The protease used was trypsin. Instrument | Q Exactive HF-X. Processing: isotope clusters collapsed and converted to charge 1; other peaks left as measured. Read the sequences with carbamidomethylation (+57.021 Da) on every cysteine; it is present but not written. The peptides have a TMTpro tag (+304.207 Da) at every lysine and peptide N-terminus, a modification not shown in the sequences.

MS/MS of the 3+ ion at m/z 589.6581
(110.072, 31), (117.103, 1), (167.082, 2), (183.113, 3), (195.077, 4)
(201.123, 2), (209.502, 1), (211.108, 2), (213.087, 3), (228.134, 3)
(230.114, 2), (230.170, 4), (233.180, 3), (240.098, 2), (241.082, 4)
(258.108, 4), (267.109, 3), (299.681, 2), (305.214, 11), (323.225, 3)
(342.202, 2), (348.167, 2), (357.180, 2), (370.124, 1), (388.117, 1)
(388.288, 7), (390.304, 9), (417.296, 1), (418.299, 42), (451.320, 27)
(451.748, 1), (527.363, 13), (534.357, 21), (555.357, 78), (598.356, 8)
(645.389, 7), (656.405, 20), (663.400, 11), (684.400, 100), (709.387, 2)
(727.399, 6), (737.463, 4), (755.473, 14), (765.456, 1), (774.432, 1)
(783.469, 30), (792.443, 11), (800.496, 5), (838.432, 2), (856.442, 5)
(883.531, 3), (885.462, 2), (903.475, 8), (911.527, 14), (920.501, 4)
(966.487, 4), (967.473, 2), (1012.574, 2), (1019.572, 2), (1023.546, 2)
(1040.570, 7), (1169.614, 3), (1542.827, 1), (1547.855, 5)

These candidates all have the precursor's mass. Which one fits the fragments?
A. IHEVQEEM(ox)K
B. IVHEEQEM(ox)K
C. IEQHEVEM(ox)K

Result: A, IHEVQEEM(ox)K. Ion types: b and y; matched: 12 for A, 8 for B and 7 for C.

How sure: high
Fragment annotation: 110.072 (H immonium), 228.134 (internal-VQ), 230.114 (internal-QE-28), 240.098 (internal-QE-18), 258.108 (internal-QE), 267.109 (internal-HE), 299.681 (y2(2+)), 305.214 (whole tag), 357.180 (internal-EVQ), 390.304 (a1), 418.299 (b1), 451.320 (y1), 527.363 (a2), 534.357 (y2-64), 555.357 (b2), 598.356 (y2), 656.405 (a3), 663.400 (y3-64), 684.400 (b3), 709.387 (y3-18), 727.399 (y3), 755.473 (a4), 765.456 (b4-18), 783.469 (b4), 792.443 (y4-64), 838.432 (y4-18), 856.442 (y4), 883.531 (a5), 911.527 (b5), 920.501 (y5-64), 966.487 (y5-18), 967.473 (y5-17), 1012.574 (a6), 1019.572 (y6-64), 1023.546 (b6-17), 1040.570 (b6), 1169.614 (b7)